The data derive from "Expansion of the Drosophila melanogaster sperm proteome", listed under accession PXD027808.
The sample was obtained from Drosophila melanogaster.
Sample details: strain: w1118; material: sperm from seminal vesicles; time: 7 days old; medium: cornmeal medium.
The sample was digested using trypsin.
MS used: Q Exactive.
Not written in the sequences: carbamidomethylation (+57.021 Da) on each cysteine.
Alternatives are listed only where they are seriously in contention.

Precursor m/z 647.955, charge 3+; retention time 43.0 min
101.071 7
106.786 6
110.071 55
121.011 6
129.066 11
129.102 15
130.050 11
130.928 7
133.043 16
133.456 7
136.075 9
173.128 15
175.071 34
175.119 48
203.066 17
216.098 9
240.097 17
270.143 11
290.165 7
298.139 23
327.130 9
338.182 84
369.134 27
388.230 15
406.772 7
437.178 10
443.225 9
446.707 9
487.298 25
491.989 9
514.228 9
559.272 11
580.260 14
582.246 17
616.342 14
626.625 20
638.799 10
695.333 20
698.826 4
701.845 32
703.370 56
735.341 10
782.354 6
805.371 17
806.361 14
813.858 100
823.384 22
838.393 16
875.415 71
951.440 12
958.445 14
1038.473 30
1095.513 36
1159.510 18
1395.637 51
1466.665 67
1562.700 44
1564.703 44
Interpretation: DSLCAHVHM(ox)GDSEVVNR
Assignment confidence: near certain, 99%
Calculated monoisotopic mass: 1940.8469 Da; Intensity explained: 57%; Bond coverage: 11 of 16; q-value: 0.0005; Taxon: Drosophila melanogaster
Fragment matches: 110.071 H immonium | 133.043 C(cam) immonium | 175.071 a2+ | 175.119 y1+ | 203.066 b2+ | 298.139 b3-H2O+ | 369.134 internal-CAH | 388.230 y3+ | 487.298 y4+ | 580.260 y10++ | 616.342 y5+ | 626.625 precursor-CH4SO+++ | 703.370 y6+ | 813.858 y14++ | 875.415 y8+ | 1095.513 y10-CH4SO+ | 1159.510 y10+ | 1395.637 y12+ | 1466.665 y13+ | 1562.700 y14-CH4SO+